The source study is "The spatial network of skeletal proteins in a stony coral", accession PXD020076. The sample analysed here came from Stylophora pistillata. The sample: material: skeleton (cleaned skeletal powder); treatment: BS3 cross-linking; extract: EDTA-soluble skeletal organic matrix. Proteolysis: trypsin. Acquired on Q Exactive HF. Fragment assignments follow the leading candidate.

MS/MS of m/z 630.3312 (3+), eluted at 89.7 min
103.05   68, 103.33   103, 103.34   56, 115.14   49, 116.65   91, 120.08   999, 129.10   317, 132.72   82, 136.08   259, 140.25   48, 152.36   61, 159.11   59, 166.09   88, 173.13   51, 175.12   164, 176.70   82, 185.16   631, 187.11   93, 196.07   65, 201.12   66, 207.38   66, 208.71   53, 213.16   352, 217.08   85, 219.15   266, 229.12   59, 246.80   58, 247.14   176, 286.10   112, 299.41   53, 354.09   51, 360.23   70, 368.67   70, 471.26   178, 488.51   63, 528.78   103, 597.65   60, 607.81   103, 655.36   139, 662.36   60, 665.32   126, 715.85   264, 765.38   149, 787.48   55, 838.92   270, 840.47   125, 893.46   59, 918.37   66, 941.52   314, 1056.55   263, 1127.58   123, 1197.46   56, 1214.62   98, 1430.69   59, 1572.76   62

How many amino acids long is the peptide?
Its length is 17 residues.

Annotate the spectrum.
175.12	y1
655.36	y5
840.47	y7
941.52	y8
471.26	y8²⁺
1056.55	y9
528.78	y9²⁺
1127.58	y10
1214.62	y11
607.81	y11²⁺
665.32	y12²⁺
1430.69	y13
715.85	y13²⁺
765.38	y14²⁺
838.92	y15²⁺
213.16	b2
360.23	b3
185.16	a2
173.13	VT-CO internal
201.12	VT internal
217.08	TD internal
219.15	VF-CO internal
247.14	VF internal
120.08	imm. F
136.08	imm. Y

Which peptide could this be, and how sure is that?
- LVFVTDSAN[+0.9840]TGKGFYLR | 0.99

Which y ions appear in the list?
y1, y5, y7, y8, y9, y10, y11, y12, y13, y14 and y15.